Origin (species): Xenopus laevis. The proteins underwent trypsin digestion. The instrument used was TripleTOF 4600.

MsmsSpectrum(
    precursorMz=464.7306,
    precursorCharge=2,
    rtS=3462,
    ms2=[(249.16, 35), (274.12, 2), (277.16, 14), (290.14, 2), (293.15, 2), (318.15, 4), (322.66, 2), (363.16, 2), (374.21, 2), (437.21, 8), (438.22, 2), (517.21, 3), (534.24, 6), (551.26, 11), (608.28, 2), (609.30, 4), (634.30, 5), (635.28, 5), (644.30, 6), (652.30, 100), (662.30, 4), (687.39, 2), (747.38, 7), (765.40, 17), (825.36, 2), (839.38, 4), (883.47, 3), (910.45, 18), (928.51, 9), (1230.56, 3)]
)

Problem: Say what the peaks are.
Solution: 290.14: y2; 437.21: y3; 551.26: y4; 652.30: y5; 765.40: y6; 277.16: b2; 534.24: y4-NH3; 634.30: y5-H2O; 635.28: y5-NH3; 318.15: y5-NH3++; 747.38: y6-H2O; 249.16: a2; 363.16: int(TNF)

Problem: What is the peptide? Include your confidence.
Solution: YLTNFDR (almost certain, 99%)

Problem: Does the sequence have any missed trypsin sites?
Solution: None.

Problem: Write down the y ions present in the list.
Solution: y2, y3, y4, y5 and y6.